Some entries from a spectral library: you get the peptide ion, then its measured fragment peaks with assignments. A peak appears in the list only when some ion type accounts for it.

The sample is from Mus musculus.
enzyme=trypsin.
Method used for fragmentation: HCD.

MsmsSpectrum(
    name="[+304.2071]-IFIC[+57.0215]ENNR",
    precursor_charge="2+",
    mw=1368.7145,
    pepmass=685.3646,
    data=[(175.119, 338, "y1"), (272.135, 143, "y2-NH3"), (305.214, 357, "cleaved tag"), (386.178, 151, "y3-NH3"), (390.304, 244, "a1"), (403.205, 389, "y3"), (418.299, 681, "b1"), (565.367, 389, "b2"), (676.852, 353, "p-NH3++"), (678.452, 413, "b3"), (692.278, 162, "y5"), (805.363, 229, "y6"), (838.482, 222, "b4"), (952.431, 999, "y7"), (967.526, 237, "b5")]
)
Probability: 99%

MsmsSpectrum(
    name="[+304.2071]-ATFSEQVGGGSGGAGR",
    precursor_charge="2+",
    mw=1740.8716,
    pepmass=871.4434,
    data=[(232.140, 280, "y2"), (348.257, 306, "a1"), (376.252, 996, "b1"), (624.368, 322, "b3"), (658.289, 414, "y9-NH3"), (675.316, 630, "y9"), (862.439, 999, "p-H2O++"), (902.439, 485, "y11"), (968.503, 394, "b6"), (1031.495, 440, "y12"), (1067.572, 600, "b7"), (1118.516, 560, "y13"), (1163.604, 420, "b9-H2O"), (1265.589, 414, "y14"), (1325.673, 354, "b11"), (1366.639, 931, "y15")]
)
Probability: 99%

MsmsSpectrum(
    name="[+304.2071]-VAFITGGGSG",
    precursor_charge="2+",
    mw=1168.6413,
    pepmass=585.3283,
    data=[(120.081, 116, "Imm-F"), (198.087, 18, "int(TGG-H2O)"), (202.082, 87, "y3-H2O"), (216.098, 90, "int(TGG)"), (220.093, 94, "y3"), (305.214, 44, "cleaved tag"), (316.125, 34, "y5-H2O"), (334.136, 25, "y5"), (435.183, 20, "y6"), (475.320, 201, "b2"), (576.815, 21, "p-NH3++"), (594.393, 175, "a3"), (622.388, 999, "b3"), (707.477, 129, "a4"), (735.472, 723, "b4"), (808.525, 19, "a5"), (818.509, 133, "b5-H2O"), (836.520, 258, "b5"), (922.568, 18, "a7"), (932.552, 34, "b7-H2O"), (950.564, 135, "b7")]
)
Probability: 99%

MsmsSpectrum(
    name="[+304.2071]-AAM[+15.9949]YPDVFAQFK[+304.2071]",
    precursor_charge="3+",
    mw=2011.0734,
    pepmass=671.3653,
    data=[(120.081, 379, "Imm-F"), (136.076, 327, "Imm-Y"), (185.092, 39, "int(PD-CO)"), (191.118, 66, "int(FA-CO)"), (200.103, 64, "int(AQ)"), (213.087, 456, "int(PD)"), (219.113, 56, "int(FA)"), (233.128, 37, "int(YP-CO)"), (261.123, 38, "int(YP)"), (305.214, 48, "cleaved tag"), (312.155, 136, "int(PDV)"), (347.171, 40, "int(FAQ)"), (376.150, 130, "int(YPD)"), (376.252, 64, "b1"), (447.289, 151, "b2"), (451.320, 678, "y1"), (459.224, 36, "int(PDVF)"), (530.325, 77, "b3-CH4SO"), (594.324, 536, "b3"), (598.388, 672, "y2"), (693.390, 98, "b4-CH4SO"), (709.420, 171, "y3-NH3"), (726.447, 322, "y3"), (729.392, 122, "a4"), (757.387, 999, "b4"), (797.484, 304, "y4"), (905.468, 92, "b6-CH4SO"), (944.555, 164, "y5"), (969.467, 437, "b6"), (1004.537, 49, "b7-CH4SO"), (1040.541, 38, "a7"), (1068.535, 276, "b7"), (1215.602, 57, "b8"), (1286.645, 40, "b9")]
)
Probability: 99%

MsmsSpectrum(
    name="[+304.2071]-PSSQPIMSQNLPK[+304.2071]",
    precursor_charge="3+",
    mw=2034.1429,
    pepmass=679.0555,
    data=[(183.149, 177, "int(PI-CO)"), (198.087, 27, "int(SQ-H2O)"), (211.144, 51, "int(PI)"), (216.098, 70, "int(SQ)"), (243.109, 37, "int(QN)"), (274.690, 77, "y2++"), (305.214, 39, "cleaved tag"), (330.141, 56, "int(SQN)"), (342.185, 23, "int(PIM)"), (347.138, 19, "int(MSQ)"), (443.225, 36, "int(SQNL)"), (443.769, 37, "y5-NH3++"), (451.320, 118, "y1"), (461.181, 34, "int(MSQN)"), (489.299, 47, "b2"), (548.373, 999, "y2"), (558.322, 32, "b3-H2O"), (576.331, 51, "b3"), (661.457, 63, "y3"), (671.317, 27, "int(PIMSQN)"), (676.396, 50, "a4"), (686.380, 60, "b4-H2O"), (704.390, 630, "b4"), (758.473, 22, "y4-NH3"), (775.500, 62, "y4"), (886.533, 62, "y5-NH3"), (914.526, 263, "b6"), (973.564, 18, "y6-NH3"), (990.588, 33, "y6"), (1045.567, 126, "b7"), (1104.605, 20, "y7-NH3"), (1114.591, 18, "b8-H2O"), (1132.599, 41, "b8"), (1374.702, 20, "b10")]
)
Probability: 99%